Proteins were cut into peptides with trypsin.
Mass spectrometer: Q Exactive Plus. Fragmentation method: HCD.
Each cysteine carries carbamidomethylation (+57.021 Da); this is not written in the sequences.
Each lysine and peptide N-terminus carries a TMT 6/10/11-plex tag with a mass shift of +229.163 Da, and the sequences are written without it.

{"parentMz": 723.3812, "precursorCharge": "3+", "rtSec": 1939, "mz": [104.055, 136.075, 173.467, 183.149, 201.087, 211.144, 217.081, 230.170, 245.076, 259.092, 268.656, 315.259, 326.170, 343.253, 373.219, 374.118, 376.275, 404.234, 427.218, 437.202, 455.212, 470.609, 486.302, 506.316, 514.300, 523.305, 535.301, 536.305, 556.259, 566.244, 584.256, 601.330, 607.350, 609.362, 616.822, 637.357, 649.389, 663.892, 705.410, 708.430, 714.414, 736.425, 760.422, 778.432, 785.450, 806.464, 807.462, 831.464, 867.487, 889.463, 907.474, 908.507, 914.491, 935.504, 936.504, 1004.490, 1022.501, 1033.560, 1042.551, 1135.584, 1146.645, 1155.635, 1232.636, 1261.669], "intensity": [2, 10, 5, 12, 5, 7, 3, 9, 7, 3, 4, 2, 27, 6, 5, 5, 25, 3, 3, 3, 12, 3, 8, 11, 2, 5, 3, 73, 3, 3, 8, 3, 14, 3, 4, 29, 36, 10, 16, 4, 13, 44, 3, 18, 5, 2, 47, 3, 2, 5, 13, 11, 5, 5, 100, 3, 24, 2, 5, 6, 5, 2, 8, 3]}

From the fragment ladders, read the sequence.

The neutral mass is 2167.122 Da for the 3+ precursor at m/z 723.3812.

From the C-terminus, the y series, with water plus one proton (19.018) as its origin:
y1 376.275: +357.257 = K(+229.16)
y2 536.305: +160.030 = C(+57.02)
y3 649.389: +113.084 = L/I
y4 778.432: +129.043 = E
y5 907.474: +129.042 = E
y6 1022.501: +115.027 = D
y7 1135.584: +113.083 = L/I
y8 1232.636: +97.052 = P
Last y -> MH+ (whole peptide): 935.49 = an open gap

b series from the N-terminal end, starting value H+ (1.007):
b1 343.253: +342.246 = L/I with the terminal +229.16
b2 506.316: +163.063 = Y
b3 637.357: +131.041 = M
b4 736.425: +99.068 = V
b5 807.462: +71.037 = A
b6 936.504: +129.042 = E
b7 1033.560: +97.056 = P
b8 1146.645: +113.085 = L/I
b9 1261.669: +115.024 = D

Match: LYMVAEPLDEELCK, calculated mass 2167.131 Da. The ladders do not distinguish L from I.

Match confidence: secure
Matched peaks: 136.08 = Imm-Y | 183.15 = internal PL-CO | 201.09 = internal AE | 211.14 = internal PL | 217.08 = internal DE-CO | 230.17 = cleaved tag | 245.08 = internal DE | 259.09 = internal EE | 268.66 = y2 2+ | 315.26 = a1 | 326.17 = internal PLD | 343.25 = b1 | 374.12 = internal DEE | 376.28 = y1 | 455.21 = internal EPLD | 506.32 = b2 | 536.31 = y2 | 584.26 = internal PLDEE | 609.36 = a3 | 616.82 = y8 2+ | 637.36 = b3 | 649.39 = y3 | 708.43 = a4 | 736.43 = b4 | 760.42 = y4-H2O | 778.43 = y4 | 807.46 = b5 | 889.46 = y5-H2O | 907.47 = y5 | 908.51 = a6 | 936.50 = b6 | 1004.49 = y6-H2O | 1022.50 = y6 | 1033.56 = b7 | 1135.58 = y7 | 1146.65 = b8 | 1232.64 = y8 | 1261.67 = b9